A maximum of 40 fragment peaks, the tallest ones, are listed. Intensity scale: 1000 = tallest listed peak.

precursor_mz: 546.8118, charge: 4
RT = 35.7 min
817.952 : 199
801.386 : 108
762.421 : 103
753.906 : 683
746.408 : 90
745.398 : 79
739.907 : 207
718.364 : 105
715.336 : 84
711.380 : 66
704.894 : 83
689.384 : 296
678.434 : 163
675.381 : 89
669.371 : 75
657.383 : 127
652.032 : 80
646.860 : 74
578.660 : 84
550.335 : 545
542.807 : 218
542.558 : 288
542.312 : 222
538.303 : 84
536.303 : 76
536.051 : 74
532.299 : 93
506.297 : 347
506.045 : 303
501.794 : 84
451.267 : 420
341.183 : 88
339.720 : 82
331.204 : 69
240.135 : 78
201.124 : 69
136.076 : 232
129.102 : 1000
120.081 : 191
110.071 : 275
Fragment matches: immonium Y 136.076, y5-NH3 2+ 331.204, y5 2+ 339.720, y3 451.267, b9-NH3 2+ 501.794, precursor-H2O 4+ 542.312, precursor-NH3 4+ 542.558, precursor-NH3 4+ 13C 542.807, y4 550.335, b16 3+ 578.660, y17 3+ 657.383, y5 678.434, b13 2+ 689.384, b14-NH3 2+ 745.398, b14 2+ 753.906, b15 2+ 817.952
Sequence: [Acetyl]-ATPPKRRAVEATGEKVLRY
Certainty: 0.90
Close rivals: nothing close
Mods: acetylation on the N-terminus | Molecular formula: C96H162N30O28 | Calculated mass: 2183.2175 Da | Precursor error: +0.3 ppm | Explained intensity: 50% | Bonds covered: 5 of 18 | Neutral mass: 2183.218 Da | Residues the ladder does not order: A1-T2, P3-G13, L17-Y19

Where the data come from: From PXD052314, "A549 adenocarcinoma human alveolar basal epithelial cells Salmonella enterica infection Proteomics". The study's record names Escherichia coli and Homo sapiens. There was no protease digestion in this experiment. Instrument used: Orbitrap Exploris 480. Fragmentation used: HCD.